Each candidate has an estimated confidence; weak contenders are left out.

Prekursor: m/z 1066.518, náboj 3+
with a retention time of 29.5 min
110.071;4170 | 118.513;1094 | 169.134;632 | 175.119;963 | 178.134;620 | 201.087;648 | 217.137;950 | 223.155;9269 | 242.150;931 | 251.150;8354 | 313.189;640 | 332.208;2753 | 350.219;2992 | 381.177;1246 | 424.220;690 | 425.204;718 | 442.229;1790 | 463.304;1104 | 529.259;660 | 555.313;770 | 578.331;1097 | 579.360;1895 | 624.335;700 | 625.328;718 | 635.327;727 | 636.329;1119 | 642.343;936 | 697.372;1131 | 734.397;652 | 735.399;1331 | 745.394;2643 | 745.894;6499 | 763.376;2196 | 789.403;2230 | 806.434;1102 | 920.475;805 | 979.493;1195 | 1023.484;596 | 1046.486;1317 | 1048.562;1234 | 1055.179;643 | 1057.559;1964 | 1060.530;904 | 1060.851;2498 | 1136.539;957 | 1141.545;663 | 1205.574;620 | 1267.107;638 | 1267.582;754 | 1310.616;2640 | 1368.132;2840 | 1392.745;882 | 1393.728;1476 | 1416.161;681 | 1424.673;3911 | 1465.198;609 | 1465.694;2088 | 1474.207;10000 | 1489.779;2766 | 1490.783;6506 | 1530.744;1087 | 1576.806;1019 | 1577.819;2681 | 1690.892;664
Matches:
  HIVIDSNFNIQEFDNELHKDNNETRR (0.90)
Mods: none | Monoisotopic mass: 3196.5286 Da | Cleavages seen: 10 of 25 | From protein: Uncharacterized protein (Amuc_0326, B2UMW0) | Residues: 90-115 | Residues the ladder does not order: N7-F8, N9-D14, N15-D20, N21-R25
Ions assigned: y1 175.119, y6 789.403, y12++ 763.376, y18++ 1136.539, y20++ 1267.107, y21++ 1310.616, y22++ 1368.132, y23++ 1424.673, y24++ 1474.207, y25++ 1530.744, b2 251.150, b3 350.219, b4 463.304, b5 578.331, y23-NH3++ 1416.161, y24-H2O++ 1465.198, y24-NH3++ 1465.694, b3-H2O 332.208, b9-NH3 1023.484, a2 223.155, precursor-H2O+++ 1060.530, precursor-NH3+++ 1060.851, H immonium 110.071
Probably mixed in: QLAEISPPPQEYQAPPLPR [z=2] - b2 242.150, b3 313.189, b4 442.229, b5 555.313, y5 579.360, b6 642.343, y13 1489.779, y14 1576.806

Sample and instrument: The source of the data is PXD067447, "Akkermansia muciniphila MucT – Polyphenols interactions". The origin of the sample is Akkermansia muciniphila ATCC BAA-835. The sample: strain: MucT (ATCC BAA-835); material: cells; medium: basal medium; treatment: vehicle control; time: 21 h. Enzymatic digestion was performed using trypsin. Fragmentation by HCD; spectra measured on Orbitrap Exploris 480.